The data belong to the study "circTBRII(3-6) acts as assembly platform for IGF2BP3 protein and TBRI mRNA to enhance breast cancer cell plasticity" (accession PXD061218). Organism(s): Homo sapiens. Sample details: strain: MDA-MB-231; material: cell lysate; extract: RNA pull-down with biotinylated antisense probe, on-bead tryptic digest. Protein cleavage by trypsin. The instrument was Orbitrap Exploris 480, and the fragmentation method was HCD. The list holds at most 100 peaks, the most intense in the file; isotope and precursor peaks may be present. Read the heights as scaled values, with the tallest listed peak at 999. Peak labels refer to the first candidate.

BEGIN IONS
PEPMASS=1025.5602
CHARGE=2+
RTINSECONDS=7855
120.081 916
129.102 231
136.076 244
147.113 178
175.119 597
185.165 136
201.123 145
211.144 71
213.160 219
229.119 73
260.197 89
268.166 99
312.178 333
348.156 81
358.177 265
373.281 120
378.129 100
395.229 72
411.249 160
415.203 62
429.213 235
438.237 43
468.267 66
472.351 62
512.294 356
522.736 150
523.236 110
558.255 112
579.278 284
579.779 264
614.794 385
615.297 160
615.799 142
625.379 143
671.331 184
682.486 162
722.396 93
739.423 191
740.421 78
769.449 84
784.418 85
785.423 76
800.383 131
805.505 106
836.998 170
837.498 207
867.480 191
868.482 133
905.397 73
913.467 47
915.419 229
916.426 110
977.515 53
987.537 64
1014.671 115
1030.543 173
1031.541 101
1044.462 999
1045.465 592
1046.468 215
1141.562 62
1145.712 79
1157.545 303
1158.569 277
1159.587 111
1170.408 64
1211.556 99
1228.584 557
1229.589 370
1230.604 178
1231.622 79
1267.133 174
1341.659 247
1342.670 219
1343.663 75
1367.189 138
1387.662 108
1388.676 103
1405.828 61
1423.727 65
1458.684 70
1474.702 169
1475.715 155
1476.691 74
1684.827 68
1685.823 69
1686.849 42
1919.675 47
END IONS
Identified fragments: 147.113 -> y1 +K, 260.197 -> y2 +L, 373.281 -> y3 +L, 472.351 -> y4 +V, 682.486 -> y6 +PL, 1014.671 -> y9 +GFK, 1145.712 -> y10 +M, 1405.828 -> y12 +M[+15.9949]L, 836.998 -> y15++ +PGL, 378.129 -> b3 +FDD, 129.102 -> y1-H2O, 120.081 -> immonium F, 837.498 -> y15++ 13C
Peptide call: FDDPGLM[+15.9949]LMGFKPLVLLK
Posterior probability: 0.98
Lower-ranked matches: none in contention
Modifications: oxidation on M7; Chemical formula: C97H156N20O24S2; Explained intensity: 16%; Bonds covered: 9 of 17; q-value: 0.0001; Species: Homo sapiens; Measured neutral mass: 2049.106 Da